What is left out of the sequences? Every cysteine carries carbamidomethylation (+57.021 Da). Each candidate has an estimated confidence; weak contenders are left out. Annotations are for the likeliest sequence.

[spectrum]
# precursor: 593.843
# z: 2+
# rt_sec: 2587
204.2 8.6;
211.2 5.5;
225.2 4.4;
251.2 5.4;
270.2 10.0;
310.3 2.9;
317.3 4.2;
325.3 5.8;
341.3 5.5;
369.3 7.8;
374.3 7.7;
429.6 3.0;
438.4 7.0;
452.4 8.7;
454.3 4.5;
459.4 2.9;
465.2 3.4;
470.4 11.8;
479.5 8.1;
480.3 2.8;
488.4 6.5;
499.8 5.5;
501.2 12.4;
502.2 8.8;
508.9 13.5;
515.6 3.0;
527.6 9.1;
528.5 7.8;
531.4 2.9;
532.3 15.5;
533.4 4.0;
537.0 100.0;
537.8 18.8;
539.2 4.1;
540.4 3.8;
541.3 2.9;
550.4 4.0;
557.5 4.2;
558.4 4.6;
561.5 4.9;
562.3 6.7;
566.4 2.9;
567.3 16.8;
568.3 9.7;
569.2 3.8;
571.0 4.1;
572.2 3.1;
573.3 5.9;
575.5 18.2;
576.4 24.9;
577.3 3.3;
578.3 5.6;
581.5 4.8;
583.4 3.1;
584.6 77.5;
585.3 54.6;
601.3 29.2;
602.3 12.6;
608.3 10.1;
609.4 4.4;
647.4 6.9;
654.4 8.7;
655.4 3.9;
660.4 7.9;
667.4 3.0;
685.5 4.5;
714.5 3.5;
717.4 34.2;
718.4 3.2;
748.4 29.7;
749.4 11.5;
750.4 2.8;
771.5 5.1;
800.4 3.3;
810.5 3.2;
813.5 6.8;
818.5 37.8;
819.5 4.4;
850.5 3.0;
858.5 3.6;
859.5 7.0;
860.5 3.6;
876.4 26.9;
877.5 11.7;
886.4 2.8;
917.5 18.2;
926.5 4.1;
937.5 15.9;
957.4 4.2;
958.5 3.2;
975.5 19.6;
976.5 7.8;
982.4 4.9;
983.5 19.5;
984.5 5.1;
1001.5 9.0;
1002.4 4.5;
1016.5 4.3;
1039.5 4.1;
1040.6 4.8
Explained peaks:
204.2: y2 +GK
317.3: y3 +L
374.3: y4 +G
573.3: y6 +AQ
660.4: y7 +S
717.4: y8 +G
818.5: y9 +T
917.5: y10 +V
1016.5: y11 +V
508.9: y11^2
270.2: b3 +VAV
369.3: b4 +V
470.4: b5 +T
685.5: b8 +GSA
813.5: b9 +Q
983.5: b11 +GL
1040.6: b12 +G
452.4: b5-H2O
667.4: b8-H2O
341.3: a4
584.6: p-H2O^2
718.4: y8 13C
819.5: y9 13C
984.5: b11 13C
What it could be:
- VAVVTGSAQGLGK	99%
PTMs: none; Matched intensity: 31%; Observed mass: 1185.671 Da; Order not fixed by the main ion series: V1-A2

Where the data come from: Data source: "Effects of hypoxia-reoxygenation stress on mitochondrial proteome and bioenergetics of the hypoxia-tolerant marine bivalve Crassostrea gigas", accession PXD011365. The biological material was derived from Magallana gigas. Conditions of this sample: material: gill mitochondria; extract: phosphoprotein-enriched mitochondrial proteins. The protease here was trypsin. Fragmentation by CID. Low-resolution MS/MS; allow 0.5 m/z on fragment masses.